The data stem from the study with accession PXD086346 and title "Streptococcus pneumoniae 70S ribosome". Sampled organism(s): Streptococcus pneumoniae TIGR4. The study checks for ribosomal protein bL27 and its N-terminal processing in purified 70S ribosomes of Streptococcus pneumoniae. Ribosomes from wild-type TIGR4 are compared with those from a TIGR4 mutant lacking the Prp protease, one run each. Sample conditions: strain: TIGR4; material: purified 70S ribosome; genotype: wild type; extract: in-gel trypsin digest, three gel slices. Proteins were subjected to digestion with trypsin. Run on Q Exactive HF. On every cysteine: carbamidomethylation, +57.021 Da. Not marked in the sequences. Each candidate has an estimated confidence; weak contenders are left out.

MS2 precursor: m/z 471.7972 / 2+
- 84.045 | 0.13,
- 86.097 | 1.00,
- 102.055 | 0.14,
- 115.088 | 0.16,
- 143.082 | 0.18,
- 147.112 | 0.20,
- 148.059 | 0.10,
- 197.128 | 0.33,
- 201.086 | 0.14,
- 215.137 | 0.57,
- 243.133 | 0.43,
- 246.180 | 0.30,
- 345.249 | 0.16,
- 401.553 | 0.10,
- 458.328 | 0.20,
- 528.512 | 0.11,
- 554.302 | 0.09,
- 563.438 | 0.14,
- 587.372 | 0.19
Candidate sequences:
1. ELLELVVK (prob. 99%)
Formula: C44H79N9O13; Error: +0.1 ppm; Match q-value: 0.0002; From protein: Ribosomal silencing factor RsfS (rsfS, Q97P97); Position in protein: 5-12; Species: Streptococcus pneumoniae; Precursor neutral mass: 941.580 Da; Order taken from the database: E1-L2
Ions assigned: 147.112 is y1; 246.180 is y2; 345.249 is y3; 458.328 is y4; 587.372 is y5; 243.133 is b2; 102.055 is a1; 215.137 is a2; 84.045 is immonium E-H2O; 86.097 is immonium L/I